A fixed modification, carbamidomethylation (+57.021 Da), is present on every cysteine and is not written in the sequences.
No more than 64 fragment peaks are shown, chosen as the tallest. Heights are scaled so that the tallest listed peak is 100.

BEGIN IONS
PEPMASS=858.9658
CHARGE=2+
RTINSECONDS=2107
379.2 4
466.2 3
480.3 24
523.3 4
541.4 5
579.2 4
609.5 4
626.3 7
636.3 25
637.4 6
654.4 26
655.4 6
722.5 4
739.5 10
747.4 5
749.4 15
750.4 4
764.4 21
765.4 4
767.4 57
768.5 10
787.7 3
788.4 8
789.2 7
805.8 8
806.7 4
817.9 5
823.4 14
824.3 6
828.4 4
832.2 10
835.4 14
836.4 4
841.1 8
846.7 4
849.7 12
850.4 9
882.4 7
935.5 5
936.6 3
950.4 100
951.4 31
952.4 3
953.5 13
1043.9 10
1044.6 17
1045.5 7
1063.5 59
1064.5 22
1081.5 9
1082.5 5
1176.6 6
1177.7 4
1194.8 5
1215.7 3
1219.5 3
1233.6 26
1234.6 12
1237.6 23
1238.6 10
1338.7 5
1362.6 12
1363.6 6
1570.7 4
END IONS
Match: ALGLEGLLN[Deamidated]AQGVTTMK
Estimated confidence: 0.99
Theoretical neutral mass: 1715.9128 Da; Bond coverage: 13 of 16; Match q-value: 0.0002; Precursor neutral mass: 1715.917 Da; Residues the ladder does not order: L2-L4, T15-M16
Fragment ions:
* 379.2 = y3
* 466.2 = b5-18
* 480.3 = y4
* 541.4 = b6
* 579.2 = y5
* 626.3 = a7
* 636.3 = y6 or b7-18
* 654.4 = b7
* 655.4 = b7 iso1
* 739.5 = a8
* 747.4 = y7-17
* 749.4 = b8-18
* 750.4 = b8-18 iso1
* 764.4 = y7
* 765.4 = y7 iso1
* 767.4 = b8
* 768.5 = b8 iso1
* 823.4 = y16^2+
* 835.4 = y8
* 836.4 = y8 iso1
* 849.7 = parent-18^2+
* 882.4 = b9
* 935.5 = b10-18
* 950.4 = y9
* 951.4 = y9 iso1
* 953.5 = b10
* 1063.5 = y10
* 1064.5 = y10 iso1
* 1081.5 = b11
* 1082.5 = b11 iso1
* 1176.6 = y11
* 1177.7 = y11 iso1
* 1215.7 = y12-18
* 1219.5 = b13-18
* 1233.6 = y12
* 1234.6 = y12 iso1
* 1237.6 = b13
* 1238.6 = b13 iso1
* 1338.7 = b14
* 1362.6 = y13
* 1363.6 = y13 iso1
* 1570.7 = b16

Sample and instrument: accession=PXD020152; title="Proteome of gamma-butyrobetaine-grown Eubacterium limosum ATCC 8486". This one is from Eubacterium limosum. Peptides were generated by digestion with trypsin. Measurements were performed with Orbitrap Fusion as the instrument. Fragment tolerance: 0.5 m/z.